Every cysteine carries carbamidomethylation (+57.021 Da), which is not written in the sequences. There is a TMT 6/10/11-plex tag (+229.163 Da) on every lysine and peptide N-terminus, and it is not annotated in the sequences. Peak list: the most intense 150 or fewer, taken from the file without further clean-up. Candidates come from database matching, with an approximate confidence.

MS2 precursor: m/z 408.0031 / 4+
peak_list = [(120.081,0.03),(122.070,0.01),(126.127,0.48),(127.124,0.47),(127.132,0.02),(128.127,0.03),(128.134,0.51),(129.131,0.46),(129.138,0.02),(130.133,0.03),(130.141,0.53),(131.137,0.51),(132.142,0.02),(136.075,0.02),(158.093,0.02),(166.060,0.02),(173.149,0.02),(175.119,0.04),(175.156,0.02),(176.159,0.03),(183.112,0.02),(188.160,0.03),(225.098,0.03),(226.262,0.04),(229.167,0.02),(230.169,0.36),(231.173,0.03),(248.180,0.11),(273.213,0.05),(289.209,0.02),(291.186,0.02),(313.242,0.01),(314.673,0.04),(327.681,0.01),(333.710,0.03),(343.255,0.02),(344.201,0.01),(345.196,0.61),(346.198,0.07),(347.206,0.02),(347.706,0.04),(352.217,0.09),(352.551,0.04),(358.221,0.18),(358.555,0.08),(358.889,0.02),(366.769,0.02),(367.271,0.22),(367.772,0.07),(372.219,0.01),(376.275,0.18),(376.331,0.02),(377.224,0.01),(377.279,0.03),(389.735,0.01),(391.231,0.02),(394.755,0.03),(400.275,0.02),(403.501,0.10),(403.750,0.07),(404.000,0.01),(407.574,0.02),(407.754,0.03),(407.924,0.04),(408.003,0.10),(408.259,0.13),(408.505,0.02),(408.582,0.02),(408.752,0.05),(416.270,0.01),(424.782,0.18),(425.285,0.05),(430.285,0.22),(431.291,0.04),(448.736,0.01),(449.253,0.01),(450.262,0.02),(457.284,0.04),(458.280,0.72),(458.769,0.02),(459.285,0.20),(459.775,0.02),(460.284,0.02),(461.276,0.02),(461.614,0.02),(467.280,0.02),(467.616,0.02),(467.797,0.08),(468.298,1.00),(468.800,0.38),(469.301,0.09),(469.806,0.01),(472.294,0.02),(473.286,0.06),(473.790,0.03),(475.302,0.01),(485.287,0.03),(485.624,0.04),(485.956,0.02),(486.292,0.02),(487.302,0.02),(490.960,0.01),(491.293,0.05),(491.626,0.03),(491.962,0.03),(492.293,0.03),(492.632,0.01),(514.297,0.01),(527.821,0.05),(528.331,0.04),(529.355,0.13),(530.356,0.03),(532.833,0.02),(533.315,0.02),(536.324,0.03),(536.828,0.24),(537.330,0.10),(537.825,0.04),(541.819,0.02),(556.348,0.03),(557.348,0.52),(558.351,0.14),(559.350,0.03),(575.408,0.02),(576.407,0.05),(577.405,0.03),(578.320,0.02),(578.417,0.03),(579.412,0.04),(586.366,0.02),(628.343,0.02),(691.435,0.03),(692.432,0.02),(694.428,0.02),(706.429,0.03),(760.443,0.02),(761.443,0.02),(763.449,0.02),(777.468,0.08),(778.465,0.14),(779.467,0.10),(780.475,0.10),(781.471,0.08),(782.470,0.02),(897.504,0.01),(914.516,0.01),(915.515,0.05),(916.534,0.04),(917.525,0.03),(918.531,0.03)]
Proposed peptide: DLVHSN(deam)KK
Conf.: 99%
Modified residues: deamidation on N6; Precursor error: -2.0 ppm; Explained intensity: 75%; Backbone bonds with an ion: 7 of 7; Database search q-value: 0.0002; Protein match: Thyroid hormone receptor-associated protein 3 (THRAP3, Q9Y2W1); Position in protein: 596-603; Protein's organism: Homo sapiens; Order not fixed by the main ion series: none
Assigned peaks: 468.298 [y4++]; 458.280 [b2+]; 345.196 [b1+]; 130.141 [reporter]; 557.348 [b3+]; 131.137 [reporter]; 128.134 [reporter]; 126.127 [reporter]; 127.124 [reporter]; 129.131 [reporter]; 468.800 [y4++ isotope]; 230.169 [intact tag]; 536.828 [y5++]; 430.285 [a2+]; 367.271 [y2++]; 459.285 [b2+ isotope]; 358.221 [y5+++]; 376.275 [y1+]; 424.782 [y3++]; 558.351 [b3+ isotope]; 529.355 [a3+]; 537.330 [y5++ isotope]; 403.501 [p-H2O++++]; 408.003 [p++++]; 469.301 [y4++ 2nd isotope]; 358.555 [y5+++ isotope]; 367.772 [y2++ isotope]; 403.750 [p-NH3++++]; 346.198 [b1+ isotope]; 527.821 [y5-H2O++]; 425.285 [y3++ isotope]; 431.291 [a2+ isotope]; 347.706 [b4++]; 530.356 [a3+ isotope]; 231.173 [intact tag isotope]; 128.127 [reporter]; 377.279 [y1+ isotope]; 130.133 [reporter]; 225.098 [internal-HS]; 559.350 [b3+ 2nd isotope]; 132.142 [reporter isotope]; 129.138 [reporter]; 460.284 [b2+ 2nd isotope]; 358.889 [y5+++ 2nd isotope]; 127.132 [reporter]; 586.366 [y6++]; 448.736 [b6++]; 416.270 [y3-NH3++]; 404.000 [p-NH3++++ isotope]; 469.806 [y4++ 3rd isotope]

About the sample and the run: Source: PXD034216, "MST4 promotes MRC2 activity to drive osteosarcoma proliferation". The sample was prepared from Homo sapiens. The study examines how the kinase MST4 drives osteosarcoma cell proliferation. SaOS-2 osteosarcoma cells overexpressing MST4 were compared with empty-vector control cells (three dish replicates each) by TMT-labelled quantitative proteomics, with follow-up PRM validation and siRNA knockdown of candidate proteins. Sample details: strain: SaOS-2; material: osteosarcoma cells; tmt mix: MST4 overexpression and empty vector control, three replicates each. For digestion, trypsin was used. Run on Orbitrap Fusion, fragmented with HCD.